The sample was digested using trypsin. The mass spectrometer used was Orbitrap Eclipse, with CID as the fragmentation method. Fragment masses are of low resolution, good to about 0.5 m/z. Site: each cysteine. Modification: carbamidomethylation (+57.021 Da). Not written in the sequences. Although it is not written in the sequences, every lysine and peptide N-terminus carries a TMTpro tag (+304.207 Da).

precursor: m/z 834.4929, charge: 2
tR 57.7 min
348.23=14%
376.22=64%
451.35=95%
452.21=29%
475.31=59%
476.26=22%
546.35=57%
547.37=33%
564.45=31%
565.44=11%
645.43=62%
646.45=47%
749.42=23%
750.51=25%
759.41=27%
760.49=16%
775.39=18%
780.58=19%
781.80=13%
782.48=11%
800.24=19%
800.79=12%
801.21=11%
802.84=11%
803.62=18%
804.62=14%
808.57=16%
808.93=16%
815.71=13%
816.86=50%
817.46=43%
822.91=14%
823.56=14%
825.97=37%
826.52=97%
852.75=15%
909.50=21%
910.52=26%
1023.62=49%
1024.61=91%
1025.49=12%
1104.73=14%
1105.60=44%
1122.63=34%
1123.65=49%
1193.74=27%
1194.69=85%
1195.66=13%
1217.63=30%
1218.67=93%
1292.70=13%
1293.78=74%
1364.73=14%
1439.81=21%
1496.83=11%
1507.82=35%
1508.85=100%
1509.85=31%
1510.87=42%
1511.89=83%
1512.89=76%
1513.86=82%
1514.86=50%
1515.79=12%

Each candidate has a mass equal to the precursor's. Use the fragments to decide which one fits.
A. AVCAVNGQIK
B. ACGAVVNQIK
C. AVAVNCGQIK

It's C: AVAVNCGQIK.

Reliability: 0.99
Peaks accounted for: 348.23 -> a1; 376.22 -> b1; 451.35 -> y1; 452.21 -> y1 M+1; 475.31 -> b2; 476.26 -> b2 M+1; 546.35 -> b3; 564.45 -> y2; 565.44 -> y2 M+1; 645.43 -> b4; 749.42 -> y4; 759.41 -> b5; 760.49 -> b5 M+1; 909.50 -> y5; 1023.62 -> y6; 1104.73 -> b8; 1122.63 -> y7; 1193.74 -> y8; 1217.63 -> b9; 1292.70 -> y9